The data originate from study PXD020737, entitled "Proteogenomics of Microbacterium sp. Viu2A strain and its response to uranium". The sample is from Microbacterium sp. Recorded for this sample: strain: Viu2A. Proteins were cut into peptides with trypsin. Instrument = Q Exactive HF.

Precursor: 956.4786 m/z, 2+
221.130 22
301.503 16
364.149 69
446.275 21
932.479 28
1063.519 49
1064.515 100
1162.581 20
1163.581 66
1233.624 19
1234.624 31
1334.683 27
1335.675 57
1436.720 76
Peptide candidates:
1. TFDLTTAVMQTQEGLTR: 90%
Modified residues: none
Share of listed intensity explained: 42%
Measured neutral mass: 1910.943 Da
Assignments: {"364.149": "b3", "1063.519": "y9", "932.479": "y8", "1334.683": "y12", "221.130": "a2", "446.275": "y4", "1162.581": "y10", "1233.624": "y11"}